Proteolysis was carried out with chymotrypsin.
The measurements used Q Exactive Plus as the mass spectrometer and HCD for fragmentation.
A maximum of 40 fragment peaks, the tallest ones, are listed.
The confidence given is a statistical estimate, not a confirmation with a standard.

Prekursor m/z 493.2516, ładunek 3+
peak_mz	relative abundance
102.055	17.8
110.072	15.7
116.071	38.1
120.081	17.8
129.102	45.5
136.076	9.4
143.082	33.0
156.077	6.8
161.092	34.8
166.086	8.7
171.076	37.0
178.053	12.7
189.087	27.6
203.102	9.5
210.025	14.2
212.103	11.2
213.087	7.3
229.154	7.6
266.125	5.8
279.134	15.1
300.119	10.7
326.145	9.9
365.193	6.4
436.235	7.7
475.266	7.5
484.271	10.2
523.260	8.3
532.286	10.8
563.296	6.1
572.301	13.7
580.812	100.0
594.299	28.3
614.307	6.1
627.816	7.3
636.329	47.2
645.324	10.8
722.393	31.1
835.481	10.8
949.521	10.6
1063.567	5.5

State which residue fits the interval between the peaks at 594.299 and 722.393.
Taking the difference yields 128.094, in agreement with lysine (K), residue mass 128.095.

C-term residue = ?
The residue is phenylalanine (F).

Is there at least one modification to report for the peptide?
Modifications to report: none.

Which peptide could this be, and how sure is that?
STEPNNLKARNSF - 99%

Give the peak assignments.
166.086 = y1; 523.260 = y4; 594.299 = y5; 722.393 = y6; 835.481 = y7; 949.521 = y8; 475.266 = y8++; 1063.567 = y9; 532.286 = y9++; 580.812 = y10++; 189.087 = b2; 572.301 = y10-NH3++; 636.329 = y11-H2O++; 171.076 = b2-H2O; 300.119 = b3-H2O; 161.092 = a2; 212.103 = internal PN; 326.145 = internal PNN; 102.055 = E immonium; 120.081 = F immonium

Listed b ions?
b2.

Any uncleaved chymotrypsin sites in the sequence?
1 skipped, after L7.

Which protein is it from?
Large ribosomal subunit protein eL28 (RPL28, P46779), residues 26 to 38.

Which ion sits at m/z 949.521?
At m/z 949.521: y8, corresponding to the last 8 residues (NLKARNSF), charge 1+.